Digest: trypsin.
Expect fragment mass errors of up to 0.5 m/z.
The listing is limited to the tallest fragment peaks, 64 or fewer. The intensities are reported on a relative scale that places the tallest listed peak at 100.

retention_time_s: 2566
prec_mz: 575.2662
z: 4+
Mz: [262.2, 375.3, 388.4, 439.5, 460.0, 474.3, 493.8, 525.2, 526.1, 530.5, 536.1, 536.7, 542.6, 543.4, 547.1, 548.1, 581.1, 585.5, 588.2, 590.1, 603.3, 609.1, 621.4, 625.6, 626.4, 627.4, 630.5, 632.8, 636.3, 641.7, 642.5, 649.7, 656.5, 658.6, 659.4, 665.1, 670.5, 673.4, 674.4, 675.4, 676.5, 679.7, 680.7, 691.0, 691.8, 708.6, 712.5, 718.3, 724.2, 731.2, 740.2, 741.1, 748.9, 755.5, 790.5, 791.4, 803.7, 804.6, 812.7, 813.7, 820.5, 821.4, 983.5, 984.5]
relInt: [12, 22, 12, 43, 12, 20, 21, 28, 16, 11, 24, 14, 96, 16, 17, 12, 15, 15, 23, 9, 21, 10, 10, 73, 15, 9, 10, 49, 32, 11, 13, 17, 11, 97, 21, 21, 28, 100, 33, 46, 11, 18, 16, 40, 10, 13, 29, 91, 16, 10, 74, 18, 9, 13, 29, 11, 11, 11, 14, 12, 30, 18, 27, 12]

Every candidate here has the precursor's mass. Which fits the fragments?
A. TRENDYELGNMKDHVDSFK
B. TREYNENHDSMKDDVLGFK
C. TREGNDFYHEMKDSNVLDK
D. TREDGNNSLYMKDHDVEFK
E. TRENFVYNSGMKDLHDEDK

Option C. The counts of b and y ions that match are 2 for A, 5 for B, 27 for C, 11 for D and 5 for E.

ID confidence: 0.99
Fragment annotation:
262.2  y2
375.3  y3
439.5  y11^3+
460.0  y8^2+
474.3  y4
525.2  y9^2+
588.2  y5
590.1  y10^2+
625.6  b10^2+
658.6  y11^2+
673.4  b6
674.4  b6 isotope
675.4  y6
676.5  y6 isotope
691.0  b11^2+
718.3  b18^3+
740.2  y12^2+
790.5  y7
791.4  y7 isotope
812.7  b13^2+
820.5  b7
821.4  b7 isotope
983.5  b8
984.5  b8 isotope